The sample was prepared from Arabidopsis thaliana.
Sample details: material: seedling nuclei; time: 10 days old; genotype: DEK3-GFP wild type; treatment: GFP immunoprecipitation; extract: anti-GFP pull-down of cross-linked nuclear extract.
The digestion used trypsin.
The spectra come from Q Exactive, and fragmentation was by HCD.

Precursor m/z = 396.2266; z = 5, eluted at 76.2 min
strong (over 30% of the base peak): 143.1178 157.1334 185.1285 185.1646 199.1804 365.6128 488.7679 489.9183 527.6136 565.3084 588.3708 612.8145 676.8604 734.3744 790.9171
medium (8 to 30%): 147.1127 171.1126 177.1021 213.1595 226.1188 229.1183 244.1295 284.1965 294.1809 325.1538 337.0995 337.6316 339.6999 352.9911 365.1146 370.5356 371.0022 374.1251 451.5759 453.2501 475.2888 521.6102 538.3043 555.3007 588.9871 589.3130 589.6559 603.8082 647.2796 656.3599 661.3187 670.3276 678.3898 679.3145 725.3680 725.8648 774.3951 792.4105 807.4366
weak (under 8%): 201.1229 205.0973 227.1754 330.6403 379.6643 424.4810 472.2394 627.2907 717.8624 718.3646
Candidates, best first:
#1 LVALIDKDSSKEFRVEK, 0.99
Mods: none
Molecular formula: C88H149N23O28
Calculated mass: 1976.0942 Da
Share of listed intensity explained: 64%
Order not fixed by the main ion series: L1-V2, S9-K11, F13-E16
Interpreted peaks: 734.37 (y12²⁺), 185.16 (a2), 157.13 (int AL-CO), 527.61 (y13³⁺), 565.31 (y14³⁺), 790.92 (y13²⁺), 612.81 (y10²⁺), 199.18 (int LI-CO), 676.86 (y11²⁺), 185.13 (int AL), 143.12 (int VA-CO), 489.92 (y12³⁺), 147.11 (y1), 171.11 (int VA), 588.99 (y15³⁺), 213.16 (b2), 807.44 (y6), 555.30 (y9²⁺), 678.39 (y5), 284.20 (b3), 339.70 (y5²⁺), 725.86 (y12-NH3²⁺), 725.37 (y12-H2O²⁺), 451.58 (y11³⁺), 244.13 (int DK), 370.54 (y9³⁺), 603.81 (y10-H2O²⁺), 229.12 (int ID), 472.24 (int IDKD), 201.12 (int ID-CO), 227.18 (int LI)